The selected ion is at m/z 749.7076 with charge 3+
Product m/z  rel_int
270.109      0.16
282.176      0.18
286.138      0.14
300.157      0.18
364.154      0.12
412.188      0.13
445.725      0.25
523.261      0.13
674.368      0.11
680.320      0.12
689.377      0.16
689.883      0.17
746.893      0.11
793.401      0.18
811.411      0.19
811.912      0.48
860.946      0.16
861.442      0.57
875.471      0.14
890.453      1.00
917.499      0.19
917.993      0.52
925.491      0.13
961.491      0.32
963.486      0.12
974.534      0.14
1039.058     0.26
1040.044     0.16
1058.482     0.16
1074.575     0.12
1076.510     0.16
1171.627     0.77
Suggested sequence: TDFTPGDAASLPLAPLDWFGR, 90%
Chemical formula: C104H151N25O31
Calculated mass: 2246.1008 Da
Precursor error: +0.1 ppm
Intensity explained: 38%
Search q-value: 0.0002
Source protein: DUF3445 domain-containing protein (HNV28_26180, A0A7Y4MTM0)
Location: 103-123
Precursor neutral mass: 2246.101 Da
Order taken from the database: T1-F3, T4-L11, D17-R21
Interpreted peaks: 270.109 is internal PGD | 364.154 is b3 | 680.320 is y5 | 793.401 is y6 | 890.453 is y7 | 961.491 is y8 | 1058.482 is b11-H2O | 1074.575 is y9 | 1171.627 is y10

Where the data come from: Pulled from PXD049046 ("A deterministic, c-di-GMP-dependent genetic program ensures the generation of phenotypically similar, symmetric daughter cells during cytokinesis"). The sample was prepared from Myxococcus xanthus. Recorded for this sample: material: cells; treatment: biotin 100 µM and cephalexin 35 µg/ml; time: 4 h; medium: 1% CTT liquid medium; extract: streptavidin enrichment of biotinylated proteins, on-bead tryptic digest. Peptides were generated by digestion with trypsin. Instrument and fragmentation method: Orbitrap Exploris 480, HCD.